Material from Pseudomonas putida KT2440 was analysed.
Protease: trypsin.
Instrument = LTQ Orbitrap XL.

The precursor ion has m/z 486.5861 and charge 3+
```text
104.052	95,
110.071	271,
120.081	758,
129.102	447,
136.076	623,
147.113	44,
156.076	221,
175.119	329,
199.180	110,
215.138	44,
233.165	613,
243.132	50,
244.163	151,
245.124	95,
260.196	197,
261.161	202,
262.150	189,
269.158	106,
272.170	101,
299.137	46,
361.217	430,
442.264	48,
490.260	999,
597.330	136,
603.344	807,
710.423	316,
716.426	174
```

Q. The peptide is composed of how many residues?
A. Residues: 12.

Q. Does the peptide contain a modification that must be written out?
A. No.

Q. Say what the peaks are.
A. 175.119: y1+ | 262.150: y2+ | 361.217: y3+ | 490.260: y4+ | 603.344: y5+ | 716.426: y6+ | 245.124: y2-NH3+ | 299.137: a2+ | 215.138: int LE-CO | 243.132: int LE | 104.052: Imm-M | 136.076: Imm-Y

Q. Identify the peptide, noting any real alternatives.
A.
1. YYLNGMLLEVSR, confident, 99%

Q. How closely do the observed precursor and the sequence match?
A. The theoretical value, m/z 486.5868, yields a relative error of -1.3 ppm.

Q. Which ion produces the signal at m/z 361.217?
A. The peak at m/z 361.217 is y3+: the last 3 residues (VSR), charge 1+.